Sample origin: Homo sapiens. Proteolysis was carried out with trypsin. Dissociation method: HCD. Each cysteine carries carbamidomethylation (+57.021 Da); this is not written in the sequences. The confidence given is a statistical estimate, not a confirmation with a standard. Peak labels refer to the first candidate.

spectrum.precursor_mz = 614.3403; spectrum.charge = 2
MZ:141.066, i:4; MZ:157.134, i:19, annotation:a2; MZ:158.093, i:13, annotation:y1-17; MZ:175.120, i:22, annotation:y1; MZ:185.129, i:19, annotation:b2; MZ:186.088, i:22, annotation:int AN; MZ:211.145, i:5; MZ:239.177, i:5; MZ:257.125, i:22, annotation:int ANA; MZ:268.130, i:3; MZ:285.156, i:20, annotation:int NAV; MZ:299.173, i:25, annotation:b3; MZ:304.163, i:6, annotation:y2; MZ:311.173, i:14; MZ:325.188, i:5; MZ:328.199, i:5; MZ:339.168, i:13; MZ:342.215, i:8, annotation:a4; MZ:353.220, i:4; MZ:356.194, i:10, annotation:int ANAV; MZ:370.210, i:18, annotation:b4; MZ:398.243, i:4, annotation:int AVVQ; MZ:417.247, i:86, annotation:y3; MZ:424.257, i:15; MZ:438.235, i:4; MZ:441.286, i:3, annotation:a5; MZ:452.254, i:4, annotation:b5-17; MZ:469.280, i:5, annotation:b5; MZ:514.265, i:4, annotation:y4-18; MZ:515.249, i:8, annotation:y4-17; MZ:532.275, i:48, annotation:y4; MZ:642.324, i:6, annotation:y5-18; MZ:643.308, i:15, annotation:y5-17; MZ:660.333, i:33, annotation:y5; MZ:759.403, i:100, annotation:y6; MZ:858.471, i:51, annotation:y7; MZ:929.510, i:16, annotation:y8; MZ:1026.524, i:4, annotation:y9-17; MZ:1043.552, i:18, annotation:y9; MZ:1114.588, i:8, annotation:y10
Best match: IANAVVQN[+0.9840]LER, 99%
Modified residues: deamidation on N8; Theoretical neutral mass: 1226.6619 Da; Precursor error: +3.4 ppm; Explained intensity: 89%; Taxon: Homo sapiens; Observed mass: 1226.666 Da; Residues whose order the peaks leave open: none